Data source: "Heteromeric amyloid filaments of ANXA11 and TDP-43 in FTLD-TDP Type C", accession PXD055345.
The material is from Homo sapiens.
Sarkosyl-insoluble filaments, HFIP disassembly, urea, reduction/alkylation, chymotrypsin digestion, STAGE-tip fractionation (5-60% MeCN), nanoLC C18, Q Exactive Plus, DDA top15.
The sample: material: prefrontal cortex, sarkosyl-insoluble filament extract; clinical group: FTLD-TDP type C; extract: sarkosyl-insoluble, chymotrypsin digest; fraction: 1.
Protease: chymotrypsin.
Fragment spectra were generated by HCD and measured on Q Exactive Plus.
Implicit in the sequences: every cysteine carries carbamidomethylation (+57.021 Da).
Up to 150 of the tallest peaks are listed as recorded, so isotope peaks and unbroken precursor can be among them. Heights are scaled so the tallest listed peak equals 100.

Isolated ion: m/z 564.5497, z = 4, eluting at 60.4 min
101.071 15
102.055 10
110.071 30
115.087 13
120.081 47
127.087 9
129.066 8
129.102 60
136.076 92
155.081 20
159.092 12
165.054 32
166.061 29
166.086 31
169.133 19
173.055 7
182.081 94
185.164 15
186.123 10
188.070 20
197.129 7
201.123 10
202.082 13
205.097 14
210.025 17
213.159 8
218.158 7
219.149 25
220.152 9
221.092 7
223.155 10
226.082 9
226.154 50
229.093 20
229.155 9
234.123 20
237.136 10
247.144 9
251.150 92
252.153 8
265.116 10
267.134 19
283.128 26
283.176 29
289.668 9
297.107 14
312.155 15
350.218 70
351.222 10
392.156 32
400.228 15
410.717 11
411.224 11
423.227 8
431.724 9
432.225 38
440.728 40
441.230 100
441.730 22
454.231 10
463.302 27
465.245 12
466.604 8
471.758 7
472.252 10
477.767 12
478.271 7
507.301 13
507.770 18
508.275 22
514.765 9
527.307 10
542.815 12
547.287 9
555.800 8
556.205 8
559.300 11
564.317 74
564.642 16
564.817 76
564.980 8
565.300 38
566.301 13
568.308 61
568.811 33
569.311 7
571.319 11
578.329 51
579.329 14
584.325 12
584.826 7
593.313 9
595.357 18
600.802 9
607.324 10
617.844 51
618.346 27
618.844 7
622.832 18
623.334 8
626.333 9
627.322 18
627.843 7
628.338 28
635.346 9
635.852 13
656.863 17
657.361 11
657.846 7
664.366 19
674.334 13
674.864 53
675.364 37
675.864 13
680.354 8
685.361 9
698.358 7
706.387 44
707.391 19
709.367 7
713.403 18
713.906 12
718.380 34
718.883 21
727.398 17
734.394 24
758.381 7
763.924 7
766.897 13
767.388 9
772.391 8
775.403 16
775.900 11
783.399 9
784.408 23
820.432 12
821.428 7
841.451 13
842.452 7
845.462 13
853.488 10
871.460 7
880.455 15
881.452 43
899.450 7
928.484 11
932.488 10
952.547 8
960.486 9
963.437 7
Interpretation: IHVLDQNSNVSRVEVGPKTY (confidence 0.99)
Elemental formula: C98H159N29O32; Explained intensity: 39%; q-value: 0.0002; Residues whose order the peaks leave open: I1-H2, S11-E14, V15-G16
Peak annotations:
101.071: imm Q
102.055: imm E
110.071: imm H
136.076: imm Y
182.081: y1
223.155: a2
251.150: b2
252.153: b2 M+1
265.116: y2-H2O
283.128: y2
283.176: internal GPK
289.668: b5^2+
350.218: b3
351.222: b3 M+1
410.717: b7^2+
411.224: y3
454.231: b8^2+
463.302: b4
465.245: internal HVLD
472.252: internal SRVE
508.275: y4
547.287: y5-H2O
559.300: y10-H2O^2+
568.308: y10^2+
568.811: y10^2+ M+1
569.311: y10^2+ M+2
578.329: b5
579.329: b5 M+1
617.844: y11^2+
618.346: y11^2+ M+1
618.844: y11^2+ M+2
664.366: y6
674.864: y12^2+
675.364: y12^2+ M+1
675.864: y12^2+ M+2
706.387: b6
707.391: b6 M+1
709.367: y13-H2O^2+
718.380: y13^2+
718.883: y13^2+ M+1
775.403: y14^2+
775.900: y14^2+ M+1
820.432: b7